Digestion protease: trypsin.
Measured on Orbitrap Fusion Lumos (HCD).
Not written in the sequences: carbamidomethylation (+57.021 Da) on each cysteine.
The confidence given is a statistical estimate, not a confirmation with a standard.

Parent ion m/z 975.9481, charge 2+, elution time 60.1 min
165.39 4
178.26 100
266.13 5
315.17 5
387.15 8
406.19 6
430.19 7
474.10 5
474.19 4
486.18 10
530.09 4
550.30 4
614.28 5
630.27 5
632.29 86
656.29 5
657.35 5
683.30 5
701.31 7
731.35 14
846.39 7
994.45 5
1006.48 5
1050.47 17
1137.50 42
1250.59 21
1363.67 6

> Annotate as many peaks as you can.
mz,ion
406.19,y4
632.29,y6 +PE
731.35,y7 +V
846.39,y8 +D
1050.47,y10 +GF
1137.50,y11 +S
1250.59,y12 +I
1363.67,y13 +L
387.15,b4
474.19,b5 +S
701.31,b7 +NL
614.28,y6-H2O
683.30,b7-H2O
315.17,internal SNL
430.19,internal DSNL
486.18,internal PEGSD

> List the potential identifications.
#1 AAEDSNLISGFDVPEGSDK, 99%

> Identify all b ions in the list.
b4, b5 and b7.

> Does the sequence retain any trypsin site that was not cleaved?
Missed sites: 0.

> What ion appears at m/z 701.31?
You are looking at b7 at m/z 701.31, which corresponds to the first 7 residues (AAEDSNL), charge 1+.

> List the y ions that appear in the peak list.
y4, y6, y7, y8, y10, y11, y12 and y13.